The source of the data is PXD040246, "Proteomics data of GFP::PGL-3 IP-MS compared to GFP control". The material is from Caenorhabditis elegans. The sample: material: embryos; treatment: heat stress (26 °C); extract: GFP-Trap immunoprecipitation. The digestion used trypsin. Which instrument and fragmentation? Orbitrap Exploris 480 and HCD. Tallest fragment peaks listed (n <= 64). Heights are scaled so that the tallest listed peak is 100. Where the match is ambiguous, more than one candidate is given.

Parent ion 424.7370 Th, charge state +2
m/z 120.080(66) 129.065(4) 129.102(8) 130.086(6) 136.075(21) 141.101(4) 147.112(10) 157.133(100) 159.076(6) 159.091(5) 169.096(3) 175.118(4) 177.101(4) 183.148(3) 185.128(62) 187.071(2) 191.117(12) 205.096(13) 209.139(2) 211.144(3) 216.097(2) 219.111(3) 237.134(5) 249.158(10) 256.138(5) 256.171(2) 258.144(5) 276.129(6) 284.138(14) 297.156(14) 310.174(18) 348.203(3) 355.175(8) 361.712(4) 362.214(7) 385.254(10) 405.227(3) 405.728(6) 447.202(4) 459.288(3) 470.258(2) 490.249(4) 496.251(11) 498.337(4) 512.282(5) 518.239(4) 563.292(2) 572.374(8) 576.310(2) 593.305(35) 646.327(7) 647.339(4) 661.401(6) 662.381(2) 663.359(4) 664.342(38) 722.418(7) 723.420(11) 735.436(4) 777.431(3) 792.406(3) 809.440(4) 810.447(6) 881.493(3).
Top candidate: ALAPWYK (99%)
Modified residues: none; Molecular formula: C43H61N9O9; Precursor error: +0.3 ppm; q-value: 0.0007; Neutral mass: 847.459 Da
Peak annotations: a2 = 157.133, b2 = 185.128, y5 = 664.342, y4 = 593.305, imm. Y = 136.075, y2 = 310.174, y4++ = 297.156, int PW = 284.138, y3 = 496.251, y1 = 147.112, y1-H2O = 129.102, int APW = 355.175, y1-NH3 = 130.086, imm. W = 159.091, int PWY = 447.202, int APWY = 518.239, int AP-CO = 141.101, int AP = 169.096, y6 = 777.431